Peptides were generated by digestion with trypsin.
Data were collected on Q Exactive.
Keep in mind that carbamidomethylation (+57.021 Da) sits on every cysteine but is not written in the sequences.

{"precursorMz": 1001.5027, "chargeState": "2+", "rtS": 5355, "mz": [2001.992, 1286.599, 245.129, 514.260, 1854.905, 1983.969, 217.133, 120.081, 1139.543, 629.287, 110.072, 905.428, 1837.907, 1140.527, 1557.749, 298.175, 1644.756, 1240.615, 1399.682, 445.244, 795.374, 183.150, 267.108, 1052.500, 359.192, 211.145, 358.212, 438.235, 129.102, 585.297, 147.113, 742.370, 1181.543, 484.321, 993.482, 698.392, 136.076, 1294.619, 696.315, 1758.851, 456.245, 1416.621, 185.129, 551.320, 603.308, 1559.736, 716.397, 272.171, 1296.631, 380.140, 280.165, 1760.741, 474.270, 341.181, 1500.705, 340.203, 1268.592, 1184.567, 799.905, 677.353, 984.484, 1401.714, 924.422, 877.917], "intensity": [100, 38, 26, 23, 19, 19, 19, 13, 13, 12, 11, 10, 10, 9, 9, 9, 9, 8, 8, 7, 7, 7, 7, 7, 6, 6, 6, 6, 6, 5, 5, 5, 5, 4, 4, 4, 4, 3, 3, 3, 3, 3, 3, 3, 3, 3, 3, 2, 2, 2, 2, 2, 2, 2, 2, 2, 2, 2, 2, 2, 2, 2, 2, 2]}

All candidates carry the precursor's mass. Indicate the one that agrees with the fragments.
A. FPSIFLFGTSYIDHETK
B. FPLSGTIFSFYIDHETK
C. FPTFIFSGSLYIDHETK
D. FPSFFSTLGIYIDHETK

B. How many b and y ions does each candidate match? 10 for A, 17 for B, 9 for C and 9 for D.

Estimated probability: 0.99
Fragment annotation:
Imm-H	110.072
Imm-F	120.081
y1-H2O	129.102
Imm-Y	136.076
y1	147.113
int(PL-CO)	183.150
int(PL)	211.145
a2	217.133
b2	245.129
int(HE)	267.108
int(PLS-H2O)	280.165
int(PLS)	298.175
b3-H2O	340.203
b3	358.212
y3-H2O	359.192
b4	445.244
int(PLSGT)	456.245
y4	514.260
b6-H2O	585.297
b6	603.308
y5	629.287
b7-H2O	698.392
b7	716.397
y6	742.370
b15++	877.917
y7	905.428
y8	1052.500
y9	1139.543
y10-H2O	1268.592
y10	1286.599
y11	1399.682
y13	1557.749
y16	1854.905
precursor	2001.992